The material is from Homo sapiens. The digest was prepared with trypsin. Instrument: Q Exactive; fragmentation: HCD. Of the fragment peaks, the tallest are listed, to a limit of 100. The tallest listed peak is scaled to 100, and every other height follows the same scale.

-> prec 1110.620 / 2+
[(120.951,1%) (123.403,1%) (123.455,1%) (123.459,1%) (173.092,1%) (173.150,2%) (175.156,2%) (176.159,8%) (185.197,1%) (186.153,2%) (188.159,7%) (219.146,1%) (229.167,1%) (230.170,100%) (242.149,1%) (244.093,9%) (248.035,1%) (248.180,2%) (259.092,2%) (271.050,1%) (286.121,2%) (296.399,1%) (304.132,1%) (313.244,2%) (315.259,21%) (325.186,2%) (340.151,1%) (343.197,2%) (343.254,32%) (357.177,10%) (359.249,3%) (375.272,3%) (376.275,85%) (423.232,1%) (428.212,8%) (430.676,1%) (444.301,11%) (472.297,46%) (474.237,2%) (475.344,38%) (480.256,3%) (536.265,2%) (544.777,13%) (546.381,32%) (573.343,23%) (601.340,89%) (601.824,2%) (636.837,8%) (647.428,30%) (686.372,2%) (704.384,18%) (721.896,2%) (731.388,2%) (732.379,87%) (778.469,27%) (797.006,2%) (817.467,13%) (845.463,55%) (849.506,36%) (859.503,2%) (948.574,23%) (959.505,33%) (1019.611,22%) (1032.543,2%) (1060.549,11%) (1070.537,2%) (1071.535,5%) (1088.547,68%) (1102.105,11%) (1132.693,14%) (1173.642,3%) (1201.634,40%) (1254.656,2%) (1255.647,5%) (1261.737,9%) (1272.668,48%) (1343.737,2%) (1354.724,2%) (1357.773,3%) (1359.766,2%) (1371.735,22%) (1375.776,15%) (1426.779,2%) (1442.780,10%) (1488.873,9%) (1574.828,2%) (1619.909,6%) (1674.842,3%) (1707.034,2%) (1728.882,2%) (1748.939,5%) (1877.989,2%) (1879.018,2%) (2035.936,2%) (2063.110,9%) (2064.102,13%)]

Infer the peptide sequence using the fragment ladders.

Neutral mass 2219.225 Da (precursor m/z 1110.620, 2+).

y fragments, read from the C-terminus, starting with one water and one proton (19.018):
y1 376.275: +357.257 = K(+229.16)
y2 475.344: +99.069 = V
y3 546.381: +71.037 = A
y4 647.428: +101.047 = T
y5 778.469: +131.041 = M
y6 849.506: +71.037 = A
y7 948.574: +99.068 = V
y8 1019.611: +71.037 = A
y9 1132.693: +113.082 = L/I
y10 1261.737: +129.044 = E
y11 1375.776: +114.039 = N
y12 1488.873: +113.097 = L/I
y13 1619.909: +131.036 = M
y14 1748.939: +129.030 = E
y15 1877.989: +129.050 = E
Last y ion to MH+: 342.24 = L/I with the terminal +229.16

From a start of one proton (1.007), the b ions read from the N-terminal end:
b1 343.254: +342.247 = L/I with the terminal +229.16
b2 472.297: +129.043 = E
b3 601.340: +129.043 = E
b4 732.379: +131.039 = M
b5 845.463: +113.084 = L/I
b6 959.505: +114.042 = N
b7 1088.547: +129.042 = E
b8 1201.634: +113.087 = L/I
b9 1272.668: +71.034 = A
b10 1371.735: +99.067 = V
b11 1442.780: +71.045 = A

We match the spectrum to [TMT6plex]-LEEMINELAVAMTAVK[TMT6plex], calculated mass 2219.231 Da. Caveat: nothing in these steps tells L from I.

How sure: 0.99
Ions assigned:
376.275  y1
475.344  y2
546.381  y3
647.428  y4
778.469  y5
849.506  y6
948.574  y7
1019.611  y8
1132.693  y9
1261.737  y10
1375.776  y11
1488.873  y12
1619.909  y13
1748.939  y14
1877.989  y15
343.254  b1
472.297  b2
601.340  b3
732.379  b4
845.463  b5
959.505  b6
1088.547  b7
1201.634  b8
1272.668  b9
1371.735  b10
1442.780  b11
359.249  y1-NH3
1357.773  y11-H2O
1070.537  b7-H2O
1254.656  b9-H2O
1255.647  b9-NH3
1728.882  b14-NH3
315.259  a1
444.301  a2
573.343  a3
704.384  a4
817.467  a5
1060.549  a7
1173.642  a8
1343.737  a10
1102.105  p-NH3 2+
173.092  internal TA
242.149  internal AVA
244.093  internal NE
259.092  internal EE
286.121  internal AMT-H2O
304.132  internal AMT
357.177  internal INE
428.212  internal NELA
230.170  intact tag